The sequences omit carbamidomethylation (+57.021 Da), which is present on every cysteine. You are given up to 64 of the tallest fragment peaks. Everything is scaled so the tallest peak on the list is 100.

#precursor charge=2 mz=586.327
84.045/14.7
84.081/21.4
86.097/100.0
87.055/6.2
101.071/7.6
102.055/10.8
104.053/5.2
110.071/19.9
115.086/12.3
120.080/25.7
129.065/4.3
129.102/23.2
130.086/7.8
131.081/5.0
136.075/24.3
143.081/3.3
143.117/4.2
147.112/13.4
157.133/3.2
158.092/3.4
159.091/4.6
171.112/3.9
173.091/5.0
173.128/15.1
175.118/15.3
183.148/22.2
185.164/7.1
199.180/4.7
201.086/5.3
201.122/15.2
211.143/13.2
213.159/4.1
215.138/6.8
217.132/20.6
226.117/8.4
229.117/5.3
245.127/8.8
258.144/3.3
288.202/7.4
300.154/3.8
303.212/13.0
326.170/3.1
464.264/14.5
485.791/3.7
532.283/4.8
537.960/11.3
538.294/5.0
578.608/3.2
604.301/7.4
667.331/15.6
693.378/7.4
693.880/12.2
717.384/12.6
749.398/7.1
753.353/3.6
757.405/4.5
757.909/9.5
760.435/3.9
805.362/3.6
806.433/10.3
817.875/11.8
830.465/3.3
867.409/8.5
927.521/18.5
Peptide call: PFPIIADDKR
Confidence: very high, 99%
Modified residues: none | Molecular formula: C54H86N14O15 | Monoisotopic mass: 1170.6397 Da | Bonds covered: 6 of 9 | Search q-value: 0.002 | Source protein: Peroxiredoxin-6 (prdx6, A0A671V7L5) | Residues: 97-106 | Organism: Sparus aurata | Observed mass: 1170.639 Da | Cleavage: one end was not made by the enzyme | Residues whose order the peaks leave open: P1-F2, A6-D8
Assigned peaks: 86.097 [imm(L/I)], 120.080 [imm(F)], 84.081 [imm(K-NH3)], 217.132 [a2], 927.521 [y8], 175.118 [y1], 464.264 [y8²⁺], 303.212 [y2], 717.384 [y6], 245.127 [b2], 604.301 [y5], 300.154 [internal-IAD], 158.092 [y1-NH3], 830.465 [y7]

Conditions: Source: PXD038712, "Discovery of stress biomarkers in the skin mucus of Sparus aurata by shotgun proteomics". Species sampled: Sparus aurata. Sample conditions: material: skin mucus; treatment: hypoxia. Protein cleavage by trypsin. The measurements were made on Q Exactive.